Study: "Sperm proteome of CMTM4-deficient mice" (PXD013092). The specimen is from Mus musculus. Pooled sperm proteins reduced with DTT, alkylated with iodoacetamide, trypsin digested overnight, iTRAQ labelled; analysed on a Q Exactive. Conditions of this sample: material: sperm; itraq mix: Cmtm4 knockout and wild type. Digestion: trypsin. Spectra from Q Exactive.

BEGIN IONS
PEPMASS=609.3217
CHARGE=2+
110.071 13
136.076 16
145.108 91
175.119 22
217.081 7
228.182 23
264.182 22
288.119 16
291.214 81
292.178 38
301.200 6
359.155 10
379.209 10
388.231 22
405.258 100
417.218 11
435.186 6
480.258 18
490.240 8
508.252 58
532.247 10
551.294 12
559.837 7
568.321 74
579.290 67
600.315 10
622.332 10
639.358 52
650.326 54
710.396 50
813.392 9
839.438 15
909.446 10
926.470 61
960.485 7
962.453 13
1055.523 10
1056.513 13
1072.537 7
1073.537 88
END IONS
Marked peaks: 291.21 (y1), 405.26 (y2), 568.32 (y3), 639.36 (y4), 710.40 (y5), 839.44 (y6), 926.47 (y7), 292.18 (b1), 379.21 (b2), 508.25 (b3), 579.29 (b4), 650.33 (b5), 813.39 (b6), 388.23 (y2-NH3), 551.29 (y3-NH3), 622.33 (y4-NH3), 909.45 (y7-NH3), 490.24 (b3-H2O), 264.18 (a1), 480.26 (a3), 600.32 (p-H2O++), 217.08 (internal-SE), 288.12 (internal-SEA), 359.16 (internal-SEAA), 435.19 (internal-EAAY), 136.08 (imm. Y), 145.11 (tag ion)
Putative peptide: [iTRAQ4plex]-FSEAAYNK[iTRAQ4plex]
Confidence in the match: 0.99
Chemical formula: C50[13C]6H84N12[15N]2O16
Calculated mass: 1216.6332 Da
Bond coverage: 7 of 7
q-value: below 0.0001